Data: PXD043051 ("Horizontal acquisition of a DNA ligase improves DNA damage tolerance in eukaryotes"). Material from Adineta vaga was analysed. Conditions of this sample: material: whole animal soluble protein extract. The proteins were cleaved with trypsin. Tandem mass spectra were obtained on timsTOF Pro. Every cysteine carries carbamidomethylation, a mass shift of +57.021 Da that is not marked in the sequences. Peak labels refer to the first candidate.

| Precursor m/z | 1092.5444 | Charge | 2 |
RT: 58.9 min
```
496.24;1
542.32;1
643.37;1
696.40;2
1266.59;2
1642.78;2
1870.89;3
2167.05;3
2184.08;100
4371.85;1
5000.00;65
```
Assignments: 2184.08 -> p | 1870.89 -> y17 | 696.40 -> b7-H2O | 1266.59 -> y11 | 1642.78 -> y15 | 496.24 -> y4 | 542.32 -> b5 | 643.37 -> b6
Putative IDs:
#1 LTVVETAGFGDQINKDDSFK 90%
Modified residues: none
Chemical formula: C96H150N24O34
Intensity explained: 62%
Bond coverage: 5 of 19
Residues the ladder does not order: L1-V3, V4-E5, A7-F9, G10-D16, D17-K20